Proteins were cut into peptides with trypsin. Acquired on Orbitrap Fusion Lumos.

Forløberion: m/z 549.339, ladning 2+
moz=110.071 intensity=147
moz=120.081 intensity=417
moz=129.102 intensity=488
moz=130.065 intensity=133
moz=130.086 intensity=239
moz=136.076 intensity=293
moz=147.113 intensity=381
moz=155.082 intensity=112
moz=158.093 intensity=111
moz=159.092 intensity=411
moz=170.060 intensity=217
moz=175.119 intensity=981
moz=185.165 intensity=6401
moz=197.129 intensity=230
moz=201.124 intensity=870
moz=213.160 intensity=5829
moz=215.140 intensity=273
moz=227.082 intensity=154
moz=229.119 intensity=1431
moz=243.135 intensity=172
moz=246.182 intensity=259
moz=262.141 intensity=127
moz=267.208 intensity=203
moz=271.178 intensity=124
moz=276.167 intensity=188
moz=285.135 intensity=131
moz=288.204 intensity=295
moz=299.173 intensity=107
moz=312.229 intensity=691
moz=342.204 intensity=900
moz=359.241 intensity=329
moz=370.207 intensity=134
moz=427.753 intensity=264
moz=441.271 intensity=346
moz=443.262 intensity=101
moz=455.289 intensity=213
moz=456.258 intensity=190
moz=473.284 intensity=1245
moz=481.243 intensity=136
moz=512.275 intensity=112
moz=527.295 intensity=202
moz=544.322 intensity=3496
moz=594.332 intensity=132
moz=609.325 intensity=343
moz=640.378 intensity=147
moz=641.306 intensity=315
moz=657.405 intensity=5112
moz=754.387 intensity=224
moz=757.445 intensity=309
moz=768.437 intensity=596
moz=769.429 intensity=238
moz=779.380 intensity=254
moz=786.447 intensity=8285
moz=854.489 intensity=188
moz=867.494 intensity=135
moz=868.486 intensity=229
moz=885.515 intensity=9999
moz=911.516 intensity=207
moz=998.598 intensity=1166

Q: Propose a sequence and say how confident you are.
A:
1. VLVELANALR	confident

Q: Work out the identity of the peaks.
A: 885.515 y8, 786.447 y7, 185.165 a2, 213.160 b2, 657.405 y6, 544.322 y5, 229.119 internal VE, 473.284 y4, 998.598 y9, 175.119 y1, 342.204 internal LVE, 201.124 internal VE-CO, 312.229 b3, 768.437 y7-H2O, 441.271 b4, 359.241 y3, 288.204 y2, 215.140 internal EL-CO, 868.486 y8-NH3, 455.289 internal LVEL, 527.295 y5-NH3, 456.258 y4-NH3, 243.135 internal EL, 640.378 y6-NH3, 370.207 internal LANA, 271.178 y2-NH3, 158.093 y1-NH3, 299.173 internal LAN, 443.262 y8²⁺

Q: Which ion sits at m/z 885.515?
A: The signal at m/z 885.515 corresponds to y8, namely the last 8 residues (VELANALR), charge 1+.

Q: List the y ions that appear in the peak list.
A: y1, y2, y3, y4, y5, y6, y7, y8 and y9.

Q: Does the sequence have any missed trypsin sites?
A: It has none.

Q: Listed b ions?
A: b2, b3 and b4.